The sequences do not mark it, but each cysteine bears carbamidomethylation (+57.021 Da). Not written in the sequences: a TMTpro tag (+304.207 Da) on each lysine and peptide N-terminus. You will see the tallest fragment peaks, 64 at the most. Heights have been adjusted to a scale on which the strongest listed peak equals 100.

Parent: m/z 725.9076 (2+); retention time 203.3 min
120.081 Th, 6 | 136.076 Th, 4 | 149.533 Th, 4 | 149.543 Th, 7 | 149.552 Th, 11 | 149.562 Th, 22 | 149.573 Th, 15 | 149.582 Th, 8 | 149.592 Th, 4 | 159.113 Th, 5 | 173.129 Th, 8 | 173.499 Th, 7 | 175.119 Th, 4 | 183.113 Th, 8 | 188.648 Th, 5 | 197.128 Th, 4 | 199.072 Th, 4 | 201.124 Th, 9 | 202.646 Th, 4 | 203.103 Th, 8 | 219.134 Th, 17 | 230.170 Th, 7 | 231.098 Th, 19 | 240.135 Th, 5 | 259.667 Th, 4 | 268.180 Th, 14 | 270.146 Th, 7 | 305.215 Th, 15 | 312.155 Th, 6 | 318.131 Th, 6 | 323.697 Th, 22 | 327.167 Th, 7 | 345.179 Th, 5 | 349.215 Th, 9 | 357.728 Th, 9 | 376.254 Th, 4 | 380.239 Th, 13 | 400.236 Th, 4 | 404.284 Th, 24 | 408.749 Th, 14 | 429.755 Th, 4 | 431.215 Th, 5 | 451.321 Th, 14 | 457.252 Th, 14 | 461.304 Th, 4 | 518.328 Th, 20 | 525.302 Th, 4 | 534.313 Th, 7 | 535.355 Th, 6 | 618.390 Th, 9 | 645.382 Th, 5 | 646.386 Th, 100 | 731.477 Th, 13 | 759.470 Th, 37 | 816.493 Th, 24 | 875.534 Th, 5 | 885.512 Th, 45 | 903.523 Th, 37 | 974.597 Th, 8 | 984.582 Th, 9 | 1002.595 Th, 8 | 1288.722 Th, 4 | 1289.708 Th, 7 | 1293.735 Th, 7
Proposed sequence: VNQIGSVTESL
Confidence: about even
Other possibilities: VNQIGSVTESI [about even]
Neutral mass: 1449.801 Da
Peak annotations (top candidate): y2-H2O+ = 201.12, int(TE-CO) = 203.10, y2+ = 219.13, int(TE) = 231.10, tag ion = 305.22, int(TES) = 318.13, int(GSVT) = 345.18, b1+ = 404.28, y4-H2O+ = 431.22, b2+ = 518.33, a3+ = 618.39, b3+ = 646.39, a4+ = 731.48, b4+ = 759.47, b5+ = 816.49, a6+ = 875.53, b6-H2O+ = 885.51, b6+ = 903.52, a7+ = 974.60, b7-H2O+ = 984.58, b7+ = 1002.60

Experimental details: The material is from Mus musculus. Proteolysis was carried out with trypsin. Run on Orbitrap Fusion, fragmented with HCD.